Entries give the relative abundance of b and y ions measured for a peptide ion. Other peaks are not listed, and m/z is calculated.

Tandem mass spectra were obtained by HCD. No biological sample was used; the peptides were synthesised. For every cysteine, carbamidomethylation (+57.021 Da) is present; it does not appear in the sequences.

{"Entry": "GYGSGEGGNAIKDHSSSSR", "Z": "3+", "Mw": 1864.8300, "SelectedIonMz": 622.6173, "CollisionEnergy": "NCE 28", "data": [[221.092,151,"b2"],[278.114,77,"b3"],[330.657,19,"y6 2+"],[365.146,35,"b4"],[436.215,17,"y4"],[452.218,21,"y8 2+"],[508.760,15,"y9 2+"],[523.247,36,"y5"],[544.278,27,"y10 2+"],[629.810,45,"y12 2+"],[658.321,274,"y13 2+"],[660.306,29,"y6"],[722.842,103,"y14 2+"],[751.353,371,"y15 2+"],[775.333,31,"y7"],[794.869,240,"y16 2+"],[823.380,1000,"y17 2+"],[903.428,19,"y8"]]}

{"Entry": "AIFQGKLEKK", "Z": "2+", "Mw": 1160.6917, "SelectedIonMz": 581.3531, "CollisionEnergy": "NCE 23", "data": [[147.113,311,"y1"],[185.128,169,"b2"],[275.208,295,"y2"],[332.197,50,"b3"],[489.293,1000,"y8 2+"],[545.835,59,"y9 2+"],[702.451,249,"y6"],[830.509,119,"y7"],[887.499,385,"b8"],[977.578,374,"y8"],[1015.594,162,"b9"]]}

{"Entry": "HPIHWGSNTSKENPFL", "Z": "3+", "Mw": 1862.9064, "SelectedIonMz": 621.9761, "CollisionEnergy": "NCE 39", "data": [[132.102,514,"y1"],[235.119,1000,"b2"],[243.135,242,"b4 2+"],[336.174,125,"b5 2+"],[348.203,964,"b3"],[364.685,334,"b6 2+"],[376.223,255,"y3"],[408.201,114,"b7 2+"],[465.222,257,"b8 2+"],[485.262,847,"b4"],[515.746,147,"b9 2+"],[559.262,76,"b10 2+"],[619.309,131,"y5"],[671.341,59,"b5"],[687.831,102,"b12 2+"],[728.363,92,"b6"],[815.405,81,"y14 2+"]]}

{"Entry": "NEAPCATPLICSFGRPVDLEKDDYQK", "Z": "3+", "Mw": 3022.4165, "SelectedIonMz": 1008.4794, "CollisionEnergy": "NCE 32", "data": [[147.113,25,"y1"],[244.093,1000,"b2"],[275.171,56,"y2"],[315.130,516,"b3"],[438.235,208,"y3"],[553.262,181,"y4"],[643.250,13,"b6"],[668.289,110,"y5"],[744.298,22,"b7"],[753.383,41,"y12 2+"],[781.894,12,"y13 2+"],[796.384,93,"y6"],[855.428,22,"y14 2+"],[898.944,21,"y15 2+"],[925.426,22,"y7"],[978.960,113,"y16 2+"],[1035.502,77,"y17 2+"],[1038.510,177,"y8"],[1067.519,54,"b10"],[1092.044,35,"y18 2+"],[1140.570,667,"y19 2+"],[1153.537,43,"y9"],[1178.575,13,"b21 2+"],[1191.094,208,"y20 2+"],[1226.612,225,"y21 2+"],[1252.606,11,"y10"],[1306.628,139,"y22 2+"],[1349.658,57,"y11"],[1355.154,469,"y23 2+"],[1390.673,42,"y24 2+"],[1505.759,14,"y12"],[1562.781,14,"y13"],[1709.849,11,"y14"],[1796.881,14,"y15"],[1956.912,17,"y16"]]}

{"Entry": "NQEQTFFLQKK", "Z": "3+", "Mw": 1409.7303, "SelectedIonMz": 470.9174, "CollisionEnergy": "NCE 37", "data": [[147.113,355,"y1"],[243.109,329,"b2"],[258.679,99,"y4 2+"],[275.208,797,"y2"],[332.213,157,"y5 2+"],[372.151,169,"b3"],[403.266,425,"y3"],[405.747,190,"y6 2+"],[456.271,123,"y7 2+"],[500.210,37,"b4"],[516.350,938,"y4"],[601.258,48,"b5"],[663.419,1000,"y5"],[810.487,391,"y6"],[911.535,217,"y7"]]}

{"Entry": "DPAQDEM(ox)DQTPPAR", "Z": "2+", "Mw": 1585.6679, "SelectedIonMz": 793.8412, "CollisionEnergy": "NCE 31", "data": [[175.119,66,"y1"],[213.087,177,"b2"],[246.156,16,"y2"],[284.124,210,"b3"],[343.209,108,"y3"],[412.183,166,"b4"],[440.262,1000,"y4"],[527.210,80,"b5"],[541.309,157,"y5"],[652.283,16,"y11 2+"],[656.252,63,"b6"],[669.368,116,"y6"],[687.801,14,"y12 2+"],[736.328,69,"y13 2+"],[784.395,118,"y7"],[803.288,40,"b7"],[918.315,25,"b8"],[931.430,96,"y8"],[1046.373,28,"b9"],[1060.473,100,"y9"],[1147.421,67,"b10"],[1175.500,258,"y10"],[1303.558,82,"y11"],[1374.595,43,"y12"]]}

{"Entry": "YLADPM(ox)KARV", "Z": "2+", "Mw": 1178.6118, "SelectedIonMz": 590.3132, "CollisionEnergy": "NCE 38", "data": [[277.155,546,"b2"],[345.224,95,"y3"],[348.192,124,"b3"],[359.207,556,"y6 2+"],[416.721,66,"y7 2+"],[452.239,79,"y8 2+"],[473.319,145,"y4"],[508.781,77,"y9 2+"],[717.408,1000,"y6"],[832.435,110,"y7"],[903.472,260,"y8"],[1016.556,57,"y9"]]}

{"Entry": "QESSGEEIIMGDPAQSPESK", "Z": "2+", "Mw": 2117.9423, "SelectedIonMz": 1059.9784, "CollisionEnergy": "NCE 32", "data": [[147.113,19,"y1"],[234.145,219,"y2"],[258.108,34,"b2"],[460.240,521,"y4"],[547.272,449,"y5"],[675.331,79,"y6"],[747.279,23,"b7"],[843.421,1000,"y8"],[958.448,30,"y9"],[1015.469,309,"y10"],[1146.510,152,"y11"],[1259.594,119,"y12"]]}

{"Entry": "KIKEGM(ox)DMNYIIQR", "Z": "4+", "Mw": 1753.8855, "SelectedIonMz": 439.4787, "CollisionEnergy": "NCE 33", "data": [[175.119,384,"y1"],[208.634,31,"y3 2+"],[242.186,49,"b2"],[265.176,8,"y4 2+"],[303.178,219,"y2"],[352.194,6,"b6 2+"],[370.281,9,"b3"],[409.707,87,"b7 2+"],[416.262,1000,"y3"],[469.250,14,"y7 2+"],[475.228,27,"b8 2+"],[529.346,130,"y4"],[532.249,155,"b9 2+"],[600.281,58,"y9 2+"],[613.781,53,"b10 2+"],[692.409,19,"y5"],[703.381,12,"b6"],[818.408,17,"b7"],[949.448,9,"b8"],[1063.491,15,"b9"]]}

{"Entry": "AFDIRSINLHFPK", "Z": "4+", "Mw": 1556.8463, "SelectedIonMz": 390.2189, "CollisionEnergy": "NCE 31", "data": [[147.113,398,"y1"],[219.113,122,"b2"],[244.166,1000,"y2"],[264.650,253,"y4 2+"],[321.192,70,"y5 2+"],[334.140,30,"b3"],[378.214,39,"y6 2+"],[391.234,485,"y3"],[408.912,447,"y10 3+"],[447.254,303,"y11 3+"],[496.277,214,"y12 3+"],[528.293,271,"y4"],[612.864,276,"y10 2+"],[641.377,103,"y5"],[670.378,358,"y11 2+"],[755.420,127,"y6"],[917.484,23,"b8"]]}

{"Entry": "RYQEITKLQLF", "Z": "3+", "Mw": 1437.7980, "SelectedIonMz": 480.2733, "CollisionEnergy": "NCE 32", "data": [[166.086,1000,"y1"],[279.170,128,"y2"],[289.140,50,"b4 2+"],[320.172,199,"b2"],[448.230,279,"b3"],[516.795,113,"b8 2+"],[577.273,869,"b4"],[580.825,142,"b9 2+"],[690.357,249,"b5"],[749.456,177,"y6"],[791.405,353,"b6"],[919.500,105,"b7"],[1032.584,72,"b8"]]}

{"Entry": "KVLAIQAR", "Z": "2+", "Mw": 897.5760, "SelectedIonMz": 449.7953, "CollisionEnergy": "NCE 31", "data": [[175.119,74,"y1"],[228.171,53,"b2"],[246.156,19,"y2"],[341.255,24,"b3"],[374.215,52,"y3"],[412.292,12,"b4"],[487.299,138,"y4"],[525.376,3,"b5"],[558.336,314,"y5"],[671.420,1000,"y6"],[724.472,6,"b7"],[770.488,387,"y7"]]}

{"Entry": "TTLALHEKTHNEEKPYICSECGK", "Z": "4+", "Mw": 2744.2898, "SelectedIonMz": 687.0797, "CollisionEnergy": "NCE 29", "data": [[147.113,382,"y1"],[203.103,840,"b2"],[204.134,397,"y2"],[364.165,400,"y3"],[387.224,523,"b4"],[557.239,611,"y9 2+"],[580.240,364,"y5"],[584.256,339,"y14 3+"],[631.655,226,"b16 3+"],[703.651,251,"y17 3+"],[740.270,963,"y6"],[749.337,926,"y18 3+"],[750.329,655,"y12 2+"],[787.032,559,"y19 3+"],[807.350,499,"y13 2+"],[810.711,734,"y20 3+"],[848.405,1000,"y21 3+"],[853.354,430,"y7"],[926.404,263,"y15 2+"],[1113.470,956,"y9"],[1123.502,231,"y18 2+"]]}

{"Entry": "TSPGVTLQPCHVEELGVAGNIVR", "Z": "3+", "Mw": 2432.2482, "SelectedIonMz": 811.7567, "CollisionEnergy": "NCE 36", "data": [[175.119,266,"y1"],[189.087,52,"b2"],[274.187,52,"y2"],[558.336,281,"y5"],[629.373,504,"y6"],[696.883,172,"y13 2+"],[728.441,165,"y7"],[776.899,88,"y14 2+"],[785.463,911,"y8"],[825.425,570,"y15 2+"],[898.547,387,"y9"],[996.520,61,"y18 2+"],[1027.589,408,"y10"],[1074.565,66,"y20 2+"],[1156.632,1000,"y11"],[1255.700,448,"y12"],[1392.759,237,"y13"],[1649.843,420,"y15"]]}